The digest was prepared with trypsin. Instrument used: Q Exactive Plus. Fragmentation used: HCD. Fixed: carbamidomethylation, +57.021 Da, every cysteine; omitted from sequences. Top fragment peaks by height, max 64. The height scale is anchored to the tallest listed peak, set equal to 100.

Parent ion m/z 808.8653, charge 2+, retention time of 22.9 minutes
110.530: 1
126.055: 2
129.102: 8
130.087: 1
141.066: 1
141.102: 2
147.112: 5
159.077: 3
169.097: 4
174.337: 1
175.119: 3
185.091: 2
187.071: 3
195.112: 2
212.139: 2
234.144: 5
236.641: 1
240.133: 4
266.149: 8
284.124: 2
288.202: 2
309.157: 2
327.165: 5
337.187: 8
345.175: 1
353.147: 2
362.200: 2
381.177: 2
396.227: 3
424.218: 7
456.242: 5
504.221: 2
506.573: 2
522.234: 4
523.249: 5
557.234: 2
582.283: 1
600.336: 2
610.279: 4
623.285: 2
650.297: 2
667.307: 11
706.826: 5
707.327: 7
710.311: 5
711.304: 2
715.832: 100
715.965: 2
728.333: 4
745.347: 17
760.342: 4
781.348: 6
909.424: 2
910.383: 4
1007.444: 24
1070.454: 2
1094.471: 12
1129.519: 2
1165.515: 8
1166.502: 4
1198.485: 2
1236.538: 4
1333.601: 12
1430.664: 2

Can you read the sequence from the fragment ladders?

Precursor at m/z 808.8653 and 2+, hence neutral mass 1615.716 Da.

The y series is read from the C-terminus and starts from water plus a proton (19.018):
y1 147.112: +128.094 = K
y2 234.144: +87.032 = S
y3 362.200: +128.056 = Q
y4 522.234: +160.034 = C(+57.02)
y5 623.285: +101.051 = T
y6 710.311: +87.026 = S
y7 781.348: +71.037 = A
y8 910.383: +129.035 = E
y9 1007.444: +97.061 = P
y10 1094.471: +87.027 = S
y11 1165.515: +71.044 = A
y12 1236.538: +71.023 = A
y13 1333.601: +97.063 = P
y14 1430.664: +97.063 = P
Last y -> MH+ (whole peptide): 186.06 = a gap, perhaps W, or A + D, or E + G

b ladder, read from the N-terminal end, beginning with a proton (1.007):
b 187.071: +186.064 = a gap, perhaps W, or A + D, or E + G
b 284.124: +97.053 = P
b 381.177: +97.053 = P
b 523.249: +142.072 = possibly A + A
b 610.279: +87.030 = S
b 707.327: +97.048 = P

What the steps support is [186.064 Da]PPAASPEASTCQSK; they leave the rest open.

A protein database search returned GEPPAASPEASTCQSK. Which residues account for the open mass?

186.064 Da is GE, whose residues add up to 186.064.
The whole peptide comes to 1615.715 Da, against 1615.716 measured.

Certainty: almost certain, 99%
Fragment ions:
715.832 → y14(2+)
1007.444 → y9
1333.601 → y13
1094.471 → y10
667.307 → y13(2+)
129.102 → y1-H2O
337.187 → internal PPAA
266.149 → internal PPA
1165.515 → y11
707.327 → b8
424.218 → internal PPAAS
781.348 → y7
710.311 → y6
523.249 → b6
327.165 → internal PAAS
706.826 → y14-H2O(2+)
147.112 → y1
234.144 → y2
522.234 → y4
240.133 → internal PAA
610.279 → b7
169.097 → internal PA
1236.538 → y12
910.383 → y8
159.077 → a2
187.071 → b2
141.102 → internal PA-CO
623.285 → y5
362.200 → y3
284.124 → b3
1430.664 → y14
195.112 → internal PP
381.177 → b4
504.221 → y9(2+)
185.091 → internal SP
582.283 → a7
130.087 → y1-NH3
345.175 → y3-NH3